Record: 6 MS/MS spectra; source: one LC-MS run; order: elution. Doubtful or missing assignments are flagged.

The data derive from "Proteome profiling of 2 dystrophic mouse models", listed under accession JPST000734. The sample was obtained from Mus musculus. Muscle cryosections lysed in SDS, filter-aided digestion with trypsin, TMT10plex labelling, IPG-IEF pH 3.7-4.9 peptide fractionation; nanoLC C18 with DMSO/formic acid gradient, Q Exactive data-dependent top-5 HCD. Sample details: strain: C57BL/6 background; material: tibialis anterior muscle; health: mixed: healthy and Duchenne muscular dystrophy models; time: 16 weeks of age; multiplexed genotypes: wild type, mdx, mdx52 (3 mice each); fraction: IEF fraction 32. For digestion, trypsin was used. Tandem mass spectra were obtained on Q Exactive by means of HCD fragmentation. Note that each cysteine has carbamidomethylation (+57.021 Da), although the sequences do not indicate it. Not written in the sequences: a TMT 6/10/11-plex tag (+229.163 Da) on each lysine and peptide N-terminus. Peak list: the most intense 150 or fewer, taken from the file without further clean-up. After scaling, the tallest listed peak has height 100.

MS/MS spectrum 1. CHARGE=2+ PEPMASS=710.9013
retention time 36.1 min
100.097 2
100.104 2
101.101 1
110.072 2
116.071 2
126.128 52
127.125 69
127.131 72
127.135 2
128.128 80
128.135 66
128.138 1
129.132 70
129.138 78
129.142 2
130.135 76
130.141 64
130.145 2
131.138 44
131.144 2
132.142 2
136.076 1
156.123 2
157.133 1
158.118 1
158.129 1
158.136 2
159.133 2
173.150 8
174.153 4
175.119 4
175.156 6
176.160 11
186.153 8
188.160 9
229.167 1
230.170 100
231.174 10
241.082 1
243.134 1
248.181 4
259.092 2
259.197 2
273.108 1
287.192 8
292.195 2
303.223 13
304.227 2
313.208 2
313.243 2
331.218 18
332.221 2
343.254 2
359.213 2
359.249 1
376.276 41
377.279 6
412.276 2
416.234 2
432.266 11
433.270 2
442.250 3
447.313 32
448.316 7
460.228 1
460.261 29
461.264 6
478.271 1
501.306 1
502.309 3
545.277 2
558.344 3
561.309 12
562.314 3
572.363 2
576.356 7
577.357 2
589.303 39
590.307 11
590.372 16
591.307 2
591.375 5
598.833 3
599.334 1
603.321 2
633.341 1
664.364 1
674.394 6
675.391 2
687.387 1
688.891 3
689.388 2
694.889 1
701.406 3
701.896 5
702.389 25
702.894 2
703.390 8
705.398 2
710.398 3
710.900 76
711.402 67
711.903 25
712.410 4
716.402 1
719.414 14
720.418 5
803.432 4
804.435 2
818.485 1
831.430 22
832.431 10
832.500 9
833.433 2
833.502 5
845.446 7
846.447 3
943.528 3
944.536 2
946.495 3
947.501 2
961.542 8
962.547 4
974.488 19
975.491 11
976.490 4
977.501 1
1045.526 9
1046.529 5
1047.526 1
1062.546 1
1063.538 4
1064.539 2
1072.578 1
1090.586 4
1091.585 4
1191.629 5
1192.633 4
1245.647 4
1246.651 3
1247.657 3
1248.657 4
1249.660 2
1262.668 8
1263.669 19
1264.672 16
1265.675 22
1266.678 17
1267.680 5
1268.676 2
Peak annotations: y1 376.276, y2 447.313, y3 590.372, y4 719.414, y5 832.500, y6 961.542, y7 1090.586, b1 331.218, b2 460.261, b3 589.303, b4 702.389, b5 831.430, b6 974.488, b7 1045.526, y1-NH3 359.249, y3-H2O 572.363, y4-H2O 701.406, y6-H2O 943.528, y7-H2O 1072.578, b2-H2O 442.250, a1 303.223, a2 432.266, a3 561.309, a4 674.394, a5 803.432, a6 946.495, parent-H2O++ 701.896, parent++ 710.900, internal-EE-H2O 241.082, internal-EL 243.134, internal-EE 259.092, internal-EE(me) 273.108, whole tag 230.170, reporter 126.128, reporter 127.125, reporter 127.131, reporter 127.135, reporter 128.128, reporter 128.135, reporter 128.138, reporter 129.132, reporter 129.138, reporter 129.142, reporter 130.135, reporter 130.141, reporter 130.145, reporter 131.138, reporter 131.144, reporter isotope 132.142, whole tag isotope 231.174, a1 isotope 304.227, b1 isotope 332.221, y1 isotope 377.279, a2 isotope 433.270, y2 isotope 448.316, b2 isotope 461.264, a3 isotope 562.314, b3 isotope 590.307, b3 2nd isotope 591.307, y3 isotope 591.375, b4 isotope 703.390, parent++ isotope 711.402, parent++ 2nd isotope 711.903, parent++ 3rd isotope 712.410, y4 isotope 720.418, a5 isotope 804.435, b5 isotope 832.431, b5 2nd isotope 833.433, y5 isotope 833.502, y6-H2O isotope 944.536, a6 isotope 947.501, y6 isotope 962.547, b6 isotope 975.491, b6 2nd isotope 976.490, b6 3rd isotope 977.501, b7 isotope 1046.529, b7 2nd isotope 1047.526, y7 isotope 1091.585
Plausible peptides:
* TEELEE(me)AK (50%)
* TEELE(me)EAK (40%)

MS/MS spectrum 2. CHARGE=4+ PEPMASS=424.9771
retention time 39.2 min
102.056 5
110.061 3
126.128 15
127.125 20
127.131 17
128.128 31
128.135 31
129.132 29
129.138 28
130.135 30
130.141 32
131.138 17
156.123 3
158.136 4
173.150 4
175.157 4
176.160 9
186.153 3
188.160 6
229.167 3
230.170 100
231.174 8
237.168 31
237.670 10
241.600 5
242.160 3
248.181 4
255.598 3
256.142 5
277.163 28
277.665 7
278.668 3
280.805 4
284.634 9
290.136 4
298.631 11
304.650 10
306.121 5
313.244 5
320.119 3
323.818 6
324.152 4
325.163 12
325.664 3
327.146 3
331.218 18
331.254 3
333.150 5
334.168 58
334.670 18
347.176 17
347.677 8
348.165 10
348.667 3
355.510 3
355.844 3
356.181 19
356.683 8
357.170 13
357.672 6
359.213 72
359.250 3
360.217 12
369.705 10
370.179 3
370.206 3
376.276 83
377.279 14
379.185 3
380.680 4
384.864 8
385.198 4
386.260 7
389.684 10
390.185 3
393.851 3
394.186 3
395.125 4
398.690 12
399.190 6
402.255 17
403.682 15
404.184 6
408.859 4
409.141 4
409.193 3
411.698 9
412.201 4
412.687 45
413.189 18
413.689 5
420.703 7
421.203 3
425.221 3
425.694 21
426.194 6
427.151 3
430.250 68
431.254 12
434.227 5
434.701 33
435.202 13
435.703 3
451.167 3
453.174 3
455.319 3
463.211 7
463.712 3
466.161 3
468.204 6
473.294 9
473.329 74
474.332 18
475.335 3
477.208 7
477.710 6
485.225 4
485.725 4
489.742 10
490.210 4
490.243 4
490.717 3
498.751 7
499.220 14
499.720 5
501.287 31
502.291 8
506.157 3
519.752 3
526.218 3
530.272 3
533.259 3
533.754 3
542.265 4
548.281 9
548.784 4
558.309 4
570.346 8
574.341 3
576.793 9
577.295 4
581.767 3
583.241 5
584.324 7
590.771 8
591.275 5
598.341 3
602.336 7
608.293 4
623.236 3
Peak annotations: no ion series assigned
Plausible peptides: no peptide assigned

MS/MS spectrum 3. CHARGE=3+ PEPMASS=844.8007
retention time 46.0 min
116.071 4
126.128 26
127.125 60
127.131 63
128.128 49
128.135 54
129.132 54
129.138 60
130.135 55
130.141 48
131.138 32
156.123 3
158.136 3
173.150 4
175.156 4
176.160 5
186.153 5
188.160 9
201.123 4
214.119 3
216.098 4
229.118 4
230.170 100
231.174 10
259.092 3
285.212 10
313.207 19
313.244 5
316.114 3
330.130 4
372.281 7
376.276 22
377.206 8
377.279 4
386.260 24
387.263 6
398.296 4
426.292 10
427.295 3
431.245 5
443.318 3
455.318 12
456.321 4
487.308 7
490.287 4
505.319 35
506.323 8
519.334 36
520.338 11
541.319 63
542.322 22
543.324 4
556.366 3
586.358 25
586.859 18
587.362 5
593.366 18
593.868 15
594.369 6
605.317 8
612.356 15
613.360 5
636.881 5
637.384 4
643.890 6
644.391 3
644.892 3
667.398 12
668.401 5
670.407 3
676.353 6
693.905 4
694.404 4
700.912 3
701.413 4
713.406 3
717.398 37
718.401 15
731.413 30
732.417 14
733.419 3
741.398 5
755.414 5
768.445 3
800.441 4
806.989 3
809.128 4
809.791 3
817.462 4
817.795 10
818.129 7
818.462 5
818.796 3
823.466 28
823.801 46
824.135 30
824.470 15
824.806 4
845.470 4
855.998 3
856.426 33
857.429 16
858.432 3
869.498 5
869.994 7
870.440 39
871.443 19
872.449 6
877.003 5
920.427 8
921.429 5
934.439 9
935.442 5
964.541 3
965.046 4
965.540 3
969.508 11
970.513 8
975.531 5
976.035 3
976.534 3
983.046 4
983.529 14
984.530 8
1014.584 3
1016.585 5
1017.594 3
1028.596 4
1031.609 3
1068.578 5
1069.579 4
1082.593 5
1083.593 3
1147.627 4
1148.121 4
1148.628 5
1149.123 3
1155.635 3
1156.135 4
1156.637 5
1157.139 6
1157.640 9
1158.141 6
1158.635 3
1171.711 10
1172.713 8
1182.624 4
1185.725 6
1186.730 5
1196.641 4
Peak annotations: y1 376.276, y2 505.319, y4 731.413, y6 1185.725, y6++ 593.366, y7++ 643.890, y8++ 700.912, y10++ 806.989, y13++ 964.541, b1 377.206, b2 490.287, b3 605.317, b4 676.353, b6 920.427, y2-H2O 487.308, y4-H2O 713.406, b2-CH4SO 426.292, b3-CH4SO 541.319, b4-CH4SO 612.356, b5-CH4SO 741.398, b6-CH4SO 856.426, b7-CH4SO 969.508, b8-CH4SO 1068.578, b9-CH4SO 1182.624, parent-CH4SO+++ 823.466, whole tag 230.170, reporter 126.128, reporter 127.125, reporter 127.131, reporter 128.128, reporter 128.135, reporter 129.132, reporter 129.138, reporter 130.135, reporter 130.141, reporter 131.138, whole tag isotope 231.174, y1 isotope 377.279, b2-CH4SO isotope 427.295, y2 isotope 506.323, b3-CH4SO isotope 542.322, b3-CH4SO 2nd isotope 543.324, y6++ isotope 593.868, y6++ 2nd isotope 594.369, b4-CH4SO isotope 613.360, y7++ isotope 644.391, y7++ 2nd isotope 644.892, y8++ isotope 701.413, y4 isotope 732.417, y4 2nd isotope 733.419, parent-CH4SO+++ isotope 823.801, parent-CH4SO+++ 2nd isotope 824.135, parent-CH4SO+++ 3rd isotope 824.470, b6-CH4SO isotope 857.429, b6-CH4SO 2nd isotope 858.432, b6 isotope 921.429, y13++ isotope 965.046, y13++ 2nd isotope 965.540, b7-CH4SO isotope 970.513, b8-CH4SO isotope 1069.579, y6 isotope 1186.730
Plausible peptides:
* M(ox)LDAEDIVNTPKPD(me)EK (35%)
* M(ox)LDAE(me)DIVNTPKPDEK (25%)
* M(ox)LDAEDIVNTPKPDE(me)K (15%)
* M(ox)LDAED(me)IVNTPKPDEK (10%)

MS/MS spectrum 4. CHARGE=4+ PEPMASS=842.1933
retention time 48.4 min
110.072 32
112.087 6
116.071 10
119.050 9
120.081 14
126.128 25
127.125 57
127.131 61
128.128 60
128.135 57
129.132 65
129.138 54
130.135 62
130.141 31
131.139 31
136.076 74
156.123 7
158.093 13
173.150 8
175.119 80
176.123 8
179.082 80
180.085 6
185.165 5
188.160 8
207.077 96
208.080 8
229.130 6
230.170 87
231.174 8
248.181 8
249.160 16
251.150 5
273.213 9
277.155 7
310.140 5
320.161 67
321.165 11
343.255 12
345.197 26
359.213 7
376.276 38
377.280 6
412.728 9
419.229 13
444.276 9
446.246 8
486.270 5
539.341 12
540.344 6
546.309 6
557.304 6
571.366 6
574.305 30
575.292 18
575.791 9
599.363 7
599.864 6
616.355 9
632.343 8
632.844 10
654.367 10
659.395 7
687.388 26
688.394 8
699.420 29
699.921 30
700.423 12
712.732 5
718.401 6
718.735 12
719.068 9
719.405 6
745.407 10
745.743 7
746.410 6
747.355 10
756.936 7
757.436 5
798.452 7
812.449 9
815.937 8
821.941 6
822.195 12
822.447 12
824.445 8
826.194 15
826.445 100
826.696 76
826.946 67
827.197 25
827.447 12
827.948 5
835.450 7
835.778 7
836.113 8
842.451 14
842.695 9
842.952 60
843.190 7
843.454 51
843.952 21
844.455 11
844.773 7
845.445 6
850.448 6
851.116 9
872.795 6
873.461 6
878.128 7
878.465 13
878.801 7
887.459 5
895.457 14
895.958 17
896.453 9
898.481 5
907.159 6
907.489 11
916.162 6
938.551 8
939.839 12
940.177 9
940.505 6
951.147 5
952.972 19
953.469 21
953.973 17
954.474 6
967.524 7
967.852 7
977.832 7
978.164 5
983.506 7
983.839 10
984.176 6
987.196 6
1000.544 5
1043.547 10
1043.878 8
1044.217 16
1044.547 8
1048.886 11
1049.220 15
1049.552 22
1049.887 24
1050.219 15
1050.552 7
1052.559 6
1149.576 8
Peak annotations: y1 175.119, b1 345.197, b2 446.246, b3 574.305, b4 687.388, b5 824.445, b5++ 412.728, b7 1052.559, b8 1149.576, b8++ 575.292, b11++ 745.407, b14++ 895.457, b15++ 952.972, b18+++ 835.450, b19+++ 878.128, y1-NH3 158.093, y4-CH4SO 486.270, y5-CH4SO 557.304, y7-CH4SO 798.452, a3 546.309, a4 659.395, parent-CH4SO++++ 826.194, immonium H 110.072, immonium R-NH3 112.087, whole tag 230.170, reporter 126.128, reporter 127.125, reporter 127.131, reporter 128.128, reporter 128.135, reporter 129.132, reporter 129.138, reporter 130.135, reporter 130.141, reporter 131.139, y1 isotope 176.123, whole tag isotope 231.174, b8++ isotope 575.791, b4 isotope 688.394, b18+++ isotope 835.778, b18+++ 2nd isotope 836.113, b19+++ isotope 878.465, b19+++ 2nd isotope 878.801, b14++ isotope 895.958, b14++ 2nd isotope 896.453, b15++ isotope 953.469, b15++ 2nd isotope 953.973, b15++ 3rd isotope 954.474
Plausible peptides:
* DTQLHLDD(-h2o)ALRGQDDLKEQLAM(ox)VER (70%)
* DTQLHLD(-h2o)DALRGQDDLKEQLAM(ox)VER (15%)

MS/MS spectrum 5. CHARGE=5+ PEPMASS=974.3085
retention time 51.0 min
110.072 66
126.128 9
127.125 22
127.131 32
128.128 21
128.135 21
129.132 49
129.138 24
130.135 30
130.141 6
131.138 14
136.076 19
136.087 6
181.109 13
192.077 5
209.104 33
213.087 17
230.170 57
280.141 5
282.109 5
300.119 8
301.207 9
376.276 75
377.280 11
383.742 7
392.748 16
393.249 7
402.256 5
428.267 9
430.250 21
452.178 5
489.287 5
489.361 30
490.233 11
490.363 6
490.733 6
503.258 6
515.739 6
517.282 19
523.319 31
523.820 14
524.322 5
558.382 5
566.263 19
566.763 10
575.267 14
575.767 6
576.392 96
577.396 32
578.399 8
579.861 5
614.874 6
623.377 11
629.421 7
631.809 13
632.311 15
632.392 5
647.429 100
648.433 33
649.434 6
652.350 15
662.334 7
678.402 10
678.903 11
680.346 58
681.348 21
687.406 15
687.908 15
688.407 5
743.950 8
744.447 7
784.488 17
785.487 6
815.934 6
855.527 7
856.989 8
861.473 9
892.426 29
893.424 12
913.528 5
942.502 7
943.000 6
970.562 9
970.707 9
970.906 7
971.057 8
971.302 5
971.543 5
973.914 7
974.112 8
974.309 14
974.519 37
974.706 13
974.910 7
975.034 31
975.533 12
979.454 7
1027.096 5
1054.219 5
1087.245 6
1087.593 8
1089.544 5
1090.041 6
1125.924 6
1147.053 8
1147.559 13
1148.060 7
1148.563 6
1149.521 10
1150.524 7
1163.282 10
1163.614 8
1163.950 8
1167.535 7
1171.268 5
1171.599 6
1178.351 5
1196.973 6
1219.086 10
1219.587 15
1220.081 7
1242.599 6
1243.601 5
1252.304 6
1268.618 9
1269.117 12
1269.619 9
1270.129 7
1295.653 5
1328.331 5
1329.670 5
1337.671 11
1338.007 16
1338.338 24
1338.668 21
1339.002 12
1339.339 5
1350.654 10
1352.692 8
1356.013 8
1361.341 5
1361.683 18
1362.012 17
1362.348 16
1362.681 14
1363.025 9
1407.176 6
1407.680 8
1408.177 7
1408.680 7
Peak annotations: y1 376.276, y2 489.361, y3 576.392, y4 647.429, y5 784.488, y5++ 392.748, y6 855.527, y6++ 428.267, y12++ 856.989, y13++ 913.528, y15++ 1027.096, b1 301.207, b2 430.250, b3 517.282, b4 680.346, b6 892.426, b7 979.454, b9 1167.535, b18++ 1089.544, b19++ 1147.053, b21++ 1219.086, b22++ 1268.618, b24++ 1407.176, b33+++ 1337.671, b34+++ 1361.341, y3-H2O 558.382, y4-H2O 629.421, y5-H2O++ 383.742, b4-H2O 662.334, b9-H2O 1149.521, b11-H2O 1361.683, a2 402.256, a3 489.287, a4 652.350, parent^5 973.914, internal-AH-CO 181.109, internal-AH 209.104, internal-PD 213.087, internal-AHA 280.141, internal-PDS-H2O 282.109, internal-PDS 300.119, immonium H 110.072, immonium Y 136.076, whole tag 230.170, reporter 126.128, reporter 127.125, reporter 127.131, reporter 128.128, reporter 128.135, reporter 129.132, reporter 129.138, reporter 130.135, reporter 130.141, reporter 131.138, y1 isotope 377.280, y5++ isotope 393.249, y2 isotope 490.363, y3 isotope 577.396, y3 2nd isotope 578.399, y4 isotope 648.433, y4 2nd isotope 649.434, b4 isotope 681.348, y5 isotope 785.487, b6 isotope 893.424, parent^5 isotope 974.112, parent^5 2nd isotope 974.309, b18++ isotope 1090.041, b19++ isotope 1147.559, b19++ 2nd isotope 1148.060, b19++ 3rd isotope 1148.563, b9-H2O isotope 1150.524, b21++ isotope 1219.587, b21++ 2nd isotope 1220.081, b22++ isotope 1269.117, b22++ 2nd isotope 1269.619, b22++ 3rd isotope 1270.129, b33+++ isotope 1338.007, b33+++ 2nd isotope 1338.338, b33+++ 3rd isotope 1338.668, b11-H2O isotope 1362.681, b24++ isotope 1407.680, b24++ 2nd isotope 1408.177, b24++ 3rd isotope 1408.680
Plausible peptides:
* AESYPDSSTLVIDVAERDDSGVYNINLKNEAGEAHASIK at M+2 (95%)

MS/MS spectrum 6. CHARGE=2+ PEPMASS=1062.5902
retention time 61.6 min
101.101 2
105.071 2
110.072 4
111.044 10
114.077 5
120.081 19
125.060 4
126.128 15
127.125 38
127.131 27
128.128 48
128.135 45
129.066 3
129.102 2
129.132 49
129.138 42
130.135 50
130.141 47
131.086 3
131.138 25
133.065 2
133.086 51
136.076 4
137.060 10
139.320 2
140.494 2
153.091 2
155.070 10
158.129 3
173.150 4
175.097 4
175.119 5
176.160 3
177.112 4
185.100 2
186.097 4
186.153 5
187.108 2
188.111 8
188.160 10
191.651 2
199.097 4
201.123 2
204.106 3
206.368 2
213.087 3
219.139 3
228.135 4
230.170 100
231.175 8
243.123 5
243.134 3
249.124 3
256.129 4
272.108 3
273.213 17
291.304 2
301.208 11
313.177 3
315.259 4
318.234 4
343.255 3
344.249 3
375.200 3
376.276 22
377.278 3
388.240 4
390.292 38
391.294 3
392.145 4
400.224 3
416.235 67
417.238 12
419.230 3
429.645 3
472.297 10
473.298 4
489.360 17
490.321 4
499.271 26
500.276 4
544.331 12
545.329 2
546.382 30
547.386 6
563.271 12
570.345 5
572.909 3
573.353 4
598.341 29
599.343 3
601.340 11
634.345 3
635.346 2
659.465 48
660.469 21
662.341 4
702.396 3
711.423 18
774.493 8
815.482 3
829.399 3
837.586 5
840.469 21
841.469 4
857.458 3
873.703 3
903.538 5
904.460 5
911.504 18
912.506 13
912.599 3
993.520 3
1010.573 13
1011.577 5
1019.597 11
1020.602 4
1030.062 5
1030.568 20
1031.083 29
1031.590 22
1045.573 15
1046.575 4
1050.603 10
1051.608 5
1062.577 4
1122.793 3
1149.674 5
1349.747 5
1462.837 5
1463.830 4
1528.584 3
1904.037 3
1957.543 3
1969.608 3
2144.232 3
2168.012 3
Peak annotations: no ion series assigned
Plausible peptides: unidentified